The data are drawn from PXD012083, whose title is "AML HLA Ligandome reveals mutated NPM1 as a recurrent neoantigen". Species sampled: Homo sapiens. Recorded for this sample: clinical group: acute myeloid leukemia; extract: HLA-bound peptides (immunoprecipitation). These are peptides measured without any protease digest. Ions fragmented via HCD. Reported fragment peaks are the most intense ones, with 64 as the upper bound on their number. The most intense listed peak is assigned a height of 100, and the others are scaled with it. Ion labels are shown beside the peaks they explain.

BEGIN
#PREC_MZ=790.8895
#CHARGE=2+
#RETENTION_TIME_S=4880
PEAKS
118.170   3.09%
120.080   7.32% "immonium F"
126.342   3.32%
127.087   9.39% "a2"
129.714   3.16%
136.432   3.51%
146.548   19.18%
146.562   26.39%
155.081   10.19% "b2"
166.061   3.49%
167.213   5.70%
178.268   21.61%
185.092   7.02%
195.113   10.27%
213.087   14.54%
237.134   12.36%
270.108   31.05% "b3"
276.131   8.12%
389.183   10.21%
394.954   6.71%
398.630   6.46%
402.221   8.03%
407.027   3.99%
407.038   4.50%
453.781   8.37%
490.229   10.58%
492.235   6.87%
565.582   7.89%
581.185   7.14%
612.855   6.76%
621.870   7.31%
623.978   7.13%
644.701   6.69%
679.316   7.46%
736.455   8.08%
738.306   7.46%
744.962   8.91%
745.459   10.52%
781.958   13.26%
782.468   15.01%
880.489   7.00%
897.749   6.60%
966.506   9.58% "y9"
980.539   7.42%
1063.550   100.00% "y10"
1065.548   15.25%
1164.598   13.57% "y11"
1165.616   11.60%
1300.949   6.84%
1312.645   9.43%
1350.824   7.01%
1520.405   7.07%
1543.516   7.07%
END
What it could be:
1) GPDFTPSFANLGRTT - probable, 90%
Mods: none
Chemical formula: C70H105N19O23
Mass error: +0.9 ppm
Source protein: Eukaryotic translation initiation factor 4 gamma 1 (EIF4G1, Q04637)
Location: 663-677
Precursor neutral mass: 1579.764 Da
Residues the ladder does not order: G1-P2, S7-T15